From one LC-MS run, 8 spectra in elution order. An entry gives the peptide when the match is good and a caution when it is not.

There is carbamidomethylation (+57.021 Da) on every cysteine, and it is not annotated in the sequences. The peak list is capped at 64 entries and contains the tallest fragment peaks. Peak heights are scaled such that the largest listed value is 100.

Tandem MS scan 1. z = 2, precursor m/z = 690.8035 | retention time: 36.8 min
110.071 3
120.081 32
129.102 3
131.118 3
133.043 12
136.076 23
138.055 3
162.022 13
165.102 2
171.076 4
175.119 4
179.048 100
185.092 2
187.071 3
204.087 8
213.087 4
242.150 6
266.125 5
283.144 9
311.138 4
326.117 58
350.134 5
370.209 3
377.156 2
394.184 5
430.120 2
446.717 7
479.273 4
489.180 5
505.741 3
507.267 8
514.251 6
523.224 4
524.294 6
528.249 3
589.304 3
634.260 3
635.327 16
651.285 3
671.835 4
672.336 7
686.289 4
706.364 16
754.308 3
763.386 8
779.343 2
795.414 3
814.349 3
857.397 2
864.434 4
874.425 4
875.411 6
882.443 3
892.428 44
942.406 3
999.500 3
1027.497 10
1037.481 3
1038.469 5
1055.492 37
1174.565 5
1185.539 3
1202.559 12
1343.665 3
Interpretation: LQQHQAGEYFC (99%)
Ions assigned:
110.071 3 immonium H
120.081 32 immonium F
129.102 3 ?
131.118 3 ?
133.043 12 immonium C(cam)
136.076 23 immonium Y
138.055 3 ?
162.022 13 ?
165.102 2 ?
171.076 4 ?
175.119 4 ?
179.048 100 y1
185.092 2 ?
187.071 3 int. GE
204.087 8 ?
213.087 4 ?
242.150 6 b2
266.125 5 int. QH
283.144 9 int. YF-CO
311.138 4 int. YF
326.117 58 y2
350.134 5 int. GEY
370.209 3 b3
377.156 2 ?
394.184 5 int. QQH
430.120 2 ?
446.717 7 b8²⁺
479.273 4 a4
489.180 5 y3
505.741 3 ?
507.267 8 b4
514.251 6 ?
523.224 4 ?
524.294 6 ?
528.249 3 b9²⁺
589.304 3 ?
634.260 3 y10²⁺
635.327 16 b5
651.285 3 ?
671.835 4 ?
672.336 7 ?
686.289 4 ?
706.364 16 b6
754.308 3 ?
763.386 8 b7
779.343 2 ?
795.414 3 ?
814.349 3 ?
857.397 2 ?
864.434 4 a8
874.425 4 b8-H2O
875.411 6 ?
882.443 3 ?
892.428 44 b8
942.406 3 ?
999.500 3 ?
1027.497 10 a9
1037.481 3 b9-H2O
1038.469 5 b9-NH3
1055.492 37 b9
1174.565 5 a10
1185.539 3 b10-NH3
1202.559 12 b10
1343.665 3 ?

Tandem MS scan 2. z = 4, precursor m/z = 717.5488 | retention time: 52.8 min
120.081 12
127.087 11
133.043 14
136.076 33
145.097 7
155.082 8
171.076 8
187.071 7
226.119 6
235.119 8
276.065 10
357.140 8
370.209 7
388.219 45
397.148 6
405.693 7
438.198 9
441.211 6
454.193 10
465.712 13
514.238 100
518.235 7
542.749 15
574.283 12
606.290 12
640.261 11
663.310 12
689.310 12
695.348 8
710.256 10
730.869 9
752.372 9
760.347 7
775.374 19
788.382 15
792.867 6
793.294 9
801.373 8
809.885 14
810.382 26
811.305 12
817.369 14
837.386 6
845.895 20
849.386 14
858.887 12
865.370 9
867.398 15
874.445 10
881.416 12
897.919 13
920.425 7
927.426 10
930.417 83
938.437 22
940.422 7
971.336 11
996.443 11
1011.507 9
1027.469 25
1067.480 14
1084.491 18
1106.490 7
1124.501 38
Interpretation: CDPHEATCYDDGK(+43.01)TYHVGEQWQK (35%); alternatively none of these (65%)
Ions assigned:
120.081 12 ?
127.087 11 ?
133.043 14 a1
136.076 33 immonium Y
145.097 7 ?
155.082 8 ?
171.076 8 ?
187.071 7 ?
226.119 6 ?
235.119 8 ?
276.065 10 b2
357.140 8 ?
370.209 7 ?
388.219 45 ?
397.148 6 b7-H2O²⁺
405.693 7 ?
438.198 9 ?
441.211 6 ?
454.193 10 ?
465.712 13 ?
514.238 100 ?
518.235 7 ?
542.749 15 ?
574.283 12 ?
606.290 12 ?
640.261 11 ?
663.310 12 ?
689.310 12 ?
695.348 8 ?
710.256 10 b6
730.869 9 ?
752.372 9 y12²⁺
760.347 7 ?
775.374 19 y6
788.382 15 ?
792.867 6 ?
793.294 9 b7-H2O
801.373 8 y13-NH3²⁺
809.885 14 y13²⁺
810.382 26 y13²⁺+i
811.305 12 b7
817.369 14 ?
837.386 6 ?
845.895 20 ?
849.386 14 ?
858.887 12 y14-NH3²⁺
865.370 9 ?
867.398 15 y14²⁺
874.445 10 y7
881.416 12 ?
897.919 13 ?
920.425 7 ?
927.426 10 ?
930.417 83 ?
938.437 22 ?
940.422 7 y15-NH3²⁺
971.336 11 b8
996.443 11 ?
1011.507 9 y8
1027.469 25 ?
1067.480 14 ?
1084.491 18 ?
1106.490 7 ?
1124.501 38 ?

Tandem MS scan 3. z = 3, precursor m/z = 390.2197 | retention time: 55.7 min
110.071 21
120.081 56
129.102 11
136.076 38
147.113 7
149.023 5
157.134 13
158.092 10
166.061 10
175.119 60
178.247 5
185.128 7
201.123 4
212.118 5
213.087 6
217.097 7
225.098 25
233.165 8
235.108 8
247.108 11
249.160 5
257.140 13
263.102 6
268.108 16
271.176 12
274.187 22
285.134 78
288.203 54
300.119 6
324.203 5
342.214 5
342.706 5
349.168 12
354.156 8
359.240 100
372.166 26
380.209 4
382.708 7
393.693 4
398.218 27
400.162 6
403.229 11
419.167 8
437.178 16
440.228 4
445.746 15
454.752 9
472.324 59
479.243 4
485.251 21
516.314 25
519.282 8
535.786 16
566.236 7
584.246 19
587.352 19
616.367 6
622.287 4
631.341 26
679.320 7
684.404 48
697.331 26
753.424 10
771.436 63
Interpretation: IFHSPDLAIR (99%)
Ions assigned:
110.071 21 immonium H
120.081 56 immonium F
129.102 11 ?
136.076 38 ?
147.113 7 ?
149.023 5 ?
157.134 13 int. LA-CO
158.092 10 y1-NH3
166.061 10 ?
175.119 60 y1
178.247 5 ?
185.128 7 int. LA
201.123 4 ?
212.118 5 ?
213.087 6 int. PD
217.097 7 ?
225.098 25 int. HS
233.165 8 a2
235.108 8 ?
247.108 11 ?
249.160 5 ?
257.140 13 int. FH-CO
263.102 6 ?
268.108 16 ?
271.176 12 y2-NH3
274.187 22 ?
285.134 78 int. FH
288.203 54 y2
300.119 6 int. SPD
324.203 5 ?
342.214 5 y3-NH3
342.706 5 y6²⁺
349.168 12 b6²⁺
354.156 8 int. FHS-H2O
359.240 100 y3
372.166 26 int. FHS
380.209 4 b3-H2O
382.708 7 ?
393.693 4 ?
398.218 27 b3
400.162 6 ?
403.229 11 ?
419.167 8 ?
437.178 16 int. HSPD
440.228 4 ?
445.746 15 y8-H2O²⁺
454.752 9 y8²⁺
472.324 59 y4
479.243 4 ?
485.251 21 b4
516.314 25 ?
519.282 8 y9-H2O²⁺
535.786 16 ?
566.236 7 ?
584.246 19 ?
587.352 19 y5
616.367 6 ?
622.287 4 ?
631.341 26 ?
679.320 7 b6-H2O
684.404 48 y6
697.331 26 b6
753.424 10 y7-H2O
771.436 63 y7

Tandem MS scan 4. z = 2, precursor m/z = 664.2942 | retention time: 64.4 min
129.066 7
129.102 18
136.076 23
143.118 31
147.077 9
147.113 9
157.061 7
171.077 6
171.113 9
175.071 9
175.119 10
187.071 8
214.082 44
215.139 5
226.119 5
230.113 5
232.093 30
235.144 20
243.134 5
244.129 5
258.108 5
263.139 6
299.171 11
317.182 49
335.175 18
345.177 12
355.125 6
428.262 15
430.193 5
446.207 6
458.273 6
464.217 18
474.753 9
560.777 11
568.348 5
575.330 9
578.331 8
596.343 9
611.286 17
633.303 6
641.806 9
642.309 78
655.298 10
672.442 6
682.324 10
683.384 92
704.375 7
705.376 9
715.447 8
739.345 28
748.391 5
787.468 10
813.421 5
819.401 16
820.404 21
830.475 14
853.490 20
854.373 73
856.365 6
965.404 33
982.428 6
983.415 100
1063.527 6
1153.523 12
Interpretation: SSGIEN(+0.98)GAFQ(+0.98)GMK (99%)
Ions assigned:
129.066 7 int. GA
129.102 18 y1-H2O
136.076 23 ?
143.118 31 int. GI-CO
147.077 9 a2
147.113 9 y1
157.061 7 b2-H2O
171.077 6 ?
171.113 9 int. GI
175.071 9 b2
175.119 10 ?
187.071 8 int. Q(+0.98)G
214.082 44 b3-H2O
215.139 5 int. IE-CO
226.119 5 ?
230.113 5 ?
232.093 30 b3
235.144 20 ?
243.134 5 int. IE
244.129 5 ?
258.108 5 ?
263.139 6 ?
299.171 11 ?
317.182 49 a4
335.175 18 y3
345.177 12 b4
355.125 6 ?
428.262 15 ?
430.193 5 ?
446.207 6 y4-H2O
458.273 6 ?
464.217 18 y4
474.753 9 ?
560.777 11 ?
568.348 5 ?
575.330 9 ?
578.331 8 ?
596.343 9 ?
611.286 17 y5
633.303 6 ?
641.806 9 ?
642.309 78 ?
655.298 10 ?
672.442 6 ?
682.324 10 y6
683.384 92 ?
704.375 7 ?
705.376 9 ?
715.447 8 ?
739.345 28 y7
748.391 5 ?
787.468 10 ?
813.421 5 ?
819.401 16 ?
820.404 21 ?
830.475 14 ?
853.490 20 ?
854.373 73 y8
856.365 6 ?
965.404 33 y9-H2O
982.428 6 ?
983.415 100 y9
1063.527 6 ?
1153.523 12 y11

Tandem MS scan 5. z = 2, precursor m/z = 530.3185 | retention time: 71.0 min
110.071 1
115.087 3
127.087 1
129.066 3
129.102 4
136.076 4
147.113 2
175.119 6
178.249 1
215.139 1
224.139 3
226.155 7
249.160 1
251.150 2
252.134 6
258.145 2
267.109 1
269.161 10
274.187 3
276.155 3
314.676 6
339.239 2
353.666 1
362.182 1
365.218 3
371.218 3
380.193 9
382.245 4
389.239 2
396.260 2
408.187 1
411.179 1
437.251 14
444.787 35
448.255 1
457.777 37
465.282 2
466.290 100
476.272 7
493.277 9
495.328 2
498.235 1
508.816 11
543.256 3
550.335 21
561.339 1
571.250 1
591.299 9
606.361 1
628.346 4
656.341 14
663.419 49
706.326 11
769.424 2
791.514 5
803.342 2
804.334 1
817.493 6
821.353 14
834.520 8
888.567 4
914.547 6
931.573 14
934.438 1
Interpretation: GAPK(+43.01)LLYVR (90%)
Ions assigned:
110.071 1 ?
115.087 3 ?
127.087 1 ?
129.066 3 b2
129.102 4 ?
136.076 4 immonium Y
147.113 2 ?
175.119 6 y1
178.249 1 ?
215.139 1 ?
224.139 3 ?
226.155 7 ?
249.160 1 ?
251.150 2 ?
252.134 6 ?
258.145 2 ?
267.109 1 ?
269.161 10 int. PK(+43.01)
274.187 3 y2
276.155 3 ?
314.676 6 ?
339.239 2 ?
353.666 1 ?
362.182 1 ?
365.218 3 ?
371.218 3 ?
380.193 9 b4-NH3
382.245 4 int. PK(+43.01)L
389.239 2 ?
396.260 2 ?
408.187 1 ?
411.179 1 ?
437.251 14 y3
444.787 35 ?
448.255 1 ?
457.777 37 y7-NH3²⁺
465.282 2 ?
466.290 100 y7²⁺
476.272 7 ?
493.277 9 b5-NH3
495.328 2 int. PK(+43.01)LL
498.235 1 ?
508.816 11 ?
543.256 3 ?
550.335 21 y4
561.339 1 int. K(+43.01)LLY
571.250 1 ?
591.299 9 ?
606.361 1 b6-NH3
628.346 4 ?
656.341 14 ?
663.419 49 y5
706.326 11 ?
769.424 2 b7-NH3
791.514 5 ?
803.342 2 ?
804.334 1 ?
817.493 6 y6-NH3
821.353 14 ?
834.520 8 y6
888.567 4 ?
914.547 6 y7-NH3
931.573 14 y7
934.438 1 ?

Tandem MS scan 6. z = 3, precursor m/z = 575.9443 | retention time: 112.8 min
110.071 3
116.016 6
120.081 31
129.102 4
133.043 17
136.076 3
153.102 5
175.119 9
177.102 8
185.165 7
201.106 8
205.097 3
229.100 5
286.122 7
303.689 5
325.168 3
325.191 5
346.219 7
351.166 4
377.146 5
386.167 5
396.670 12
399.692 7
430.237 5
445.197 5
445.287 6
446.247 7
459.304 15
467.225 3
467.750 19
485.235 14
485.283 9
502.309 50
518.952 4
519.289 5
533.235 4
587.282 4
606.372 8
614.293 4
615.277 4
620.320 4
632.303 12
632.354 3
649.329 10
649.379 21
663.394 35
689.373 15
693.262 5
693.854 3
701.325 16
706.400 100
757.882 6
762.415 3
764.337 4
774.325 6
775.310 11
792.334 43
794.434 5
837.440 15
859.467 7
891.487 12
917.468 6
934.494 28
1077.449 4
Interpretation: VGVNDFCPMGFGVK(+43.01)R (90%)
Ions assigned:
110.071 3 ?
116.016 6 ?
120.081 31 immonium F
129.102 4 a2
133.043 17 immonium C(cam)
136.076 3 ?
153.102 5 ?
175.119 9 y1
177.102 8 int. GF-CO
185.165 7 ?
201.106 8 int. PM-CO
205.097 3 int. GF
229.100 5 int. PM
286.122 7 int. PMG
303.689 5 ?
325.168 3 ?
325.191 5 y5²⁺
346.219 7 y2
351.166 4 ?
377.146 5 int. NDF
386.167 5 int. GVND
396.670 12 ?
399.692 7 ?
430.237 5 ?
445.197 5 ?
445.287 6 y3
446.247 7 ?
459.304 15 ?
467.225 3 b5-H2O
467.750 19 y8²⁺
485.235 14 b5
485.283 9 y4-NH3
502.309 50 y4
518.952 4 ?
519.289 5 ?
533.235 4 ?
587.282 4 ?
606.372 8 ?
614.293 4 b6-H2O
615.277 4 b6-NH3
620.320 4 ?
632.303 12 b6
632.354 3 y5-NH3
649.329 10 ?
649.379 21 y5
663.394 35 ?
689.373 15 y6-NH3
693.262 5 ?
693.854 3 ?
701.325 16 ?
706.400 100 y6
757.882 6 ?
762.415 3 ?
764.337 4 a7
774.325 6 b7-H2O
775.310 11 b7-NH3
792.334 43 b7
794.434 5 ?
837.440 15 y7
859.467 7 ?
891.487 12 ?
917.468 6 y8-NH3
934.494 28 y8
1077.449 4 b10

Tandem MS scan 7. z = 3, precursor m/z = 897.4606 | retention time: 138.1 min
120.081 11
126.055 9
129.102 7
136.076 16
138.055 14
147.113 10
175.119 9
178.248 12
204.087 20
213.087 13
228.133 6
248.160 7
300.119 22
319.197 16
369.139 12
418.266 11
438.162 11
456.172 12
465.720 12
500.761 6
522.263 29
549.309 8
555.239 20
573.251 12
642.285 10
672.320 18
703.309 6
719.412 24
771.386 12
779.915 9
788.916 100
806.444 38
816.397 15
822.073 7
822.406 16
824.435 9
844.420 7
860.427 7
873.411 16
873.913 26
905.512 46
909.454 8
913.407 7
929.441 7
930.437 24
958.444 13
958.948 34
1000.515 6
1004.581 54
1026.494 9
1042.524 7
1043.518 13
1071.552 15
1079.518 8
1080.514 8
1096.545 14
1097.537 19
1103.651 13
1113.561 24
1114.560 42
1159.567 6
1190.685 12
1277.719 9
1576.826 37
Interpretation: (+43.01)-TGPM(+15.99)KEINLAPDSSSVVVSGLMVATK (35%); alternatively TGPM(+15.99)K(+43.01)EINLAPDSSSVVVSGLMVATK (35%); alternatively TGP(+15.99)MK(+43.01)EINLAPDSSSVVVSGLMVATK (10%); alternatively none of these (20%)
Localization is not certain.
Ions assigned (first sequence):
120.081 11 ?
126.055 9 ?
129.102 7 y1-H2O
136.076 16 ?
138.055 14 ?
147.113 10 y1
175.119 9 ?
178.248 12 ?
204.087 20 ?
213.087 13 int. PD
228.133 6 int. IN
248.160 7 y2
300.119 22 int. PDS
319.197 16 y3
369.139 12 ?
418.266 11 y4
438.162 11 ?
456.172 12 ?
465.720 12 b8²⁺
500.761 6 ?
522.263 29 b9²⁺
549.309 8 y5
555.239 20 ?
573.251 12 int. PDSSSV
642.285 10 ?
672.320 18 ?
703.309 6 b6
719.412 24 y7
771.386 12 ?
779.915 9 y16-H2O²⁺
788.916 100 y16²⁺
806.444 38 y8
816.397 15 b7
822.073 7 ?
822.406 16 ?
824.435 9 y17²⁺
844.420 7 ?
860.427 7 ?
873.411 16 ?
873.913 26 ?
905.512 46 y9
909.454 8 ?
913.407 7 b8-NH3
929.441 7 ?
930.437 24 b8
958.444 13 ?
958.948 34 ?
1000.515 6 ?
1004.581 54 y10
1026.494 9 b9-NH3
1042.524 7 ?
1043.518 13 b9
1071.552 15 ?
1079.518 8 ?
1080.514 8 ?
1096.545 14 b10-H2O
1097.537 19 b10-NH3
1103.651 13 y11
1113.561 24 ?
1114.560 42 b10
1159.567 6 ?
1190.685 12 y12
1277.719 9 y13
1576.826 37 y16

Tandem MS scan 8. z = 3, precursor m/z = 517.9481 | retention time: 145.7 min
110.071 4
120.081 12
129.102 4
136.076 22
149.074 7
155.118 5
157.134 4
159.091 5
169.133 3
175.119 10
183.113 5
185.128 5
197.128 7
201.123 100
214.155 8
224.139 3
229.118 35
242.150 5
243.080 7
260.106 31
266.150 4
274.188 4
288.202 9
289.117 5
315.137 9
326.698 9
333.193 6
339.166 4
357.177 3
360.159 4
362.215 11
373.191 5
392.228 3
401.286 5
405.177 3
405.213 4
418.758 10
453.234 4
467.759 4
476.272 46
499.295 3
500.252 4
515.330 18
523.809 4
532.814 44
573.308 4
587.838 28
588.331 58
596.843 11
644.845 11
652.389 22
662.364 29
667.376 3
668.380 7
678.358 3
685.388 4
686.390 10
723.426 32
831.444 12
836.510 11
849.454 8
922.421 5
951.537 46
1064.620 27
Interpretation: N(+0.98)LMQLN(+0.98)LAHNILR (98%)
Ions assigned:
110.071 4 immonium H
120.081 12 ?
129.102 4 ?
136.076 22 ?
149.074 7 ?
155.118 5 ?
157.134 4 int. LA-CO
159.091 5 ?
169.133 3 ?
175.119 10 y1
183.113 5 ?
185.128 5 int. LA
197.128 7 ?
201.123 100 a2
214.155 8 int. QL-CO
224.139 3 ?
229.118 35 b2
242.150 5 int. QL
243.080 7 ?
260.106 31 int. MQ
266.150 4 ?
274.188 4 ?
288.202 9 y2
289.117 5 ?
315.137 9 ?
326.698 9 y5²⁺
333.193 6 ?
339.166 4 ?
357.177 3 int. QLN(+0.98)
360.159 4 b3
362.215 11 y6²⁺
373.191 5 int. LMQ
392.228 3 ?
401.286 5 y3
405.177 3 ?
405.213 4 ?
418.758 10 y7²⁺
453.234 4 ?
467.759 4 y8-NH3²⁺
476.272 46 y8²⁺
499.295 3 ?
500.252 4 ?
515.330 18 y4
523.809 4 ?
532.814 44 y9²⁺
573.308 4 ?
587.838 28 ?
588.331 58 y10-NH3²⁺
596.843 11 y10²⁺
644.845 11 ?
652.389 22 y5
662.364 29 y11²⁺
667.376 3 ?
668.380 7 ?
678.358 3 ?
685.388 4 ?
686.390 10 ?
723.426 32 y6
831.444 12 ?
836.510 11 y7
849.454 8 ?
922.421 5 ?
951.537 46 y8
1064.620 27 y9

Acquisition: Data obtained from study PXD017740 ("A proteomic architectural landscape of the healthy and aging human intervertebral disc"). The sample derives from Homo sapiens. Conditions of this sample: material: intervertebral disc; extract: 4M guanidine hydrochloride extract, tryptic peptides; fraction: high pH reversed-phase fraction 2. Digestion was done with trypsin. Mass spectrometer Orbitrap Fusion Lumos, fragmentation HCD.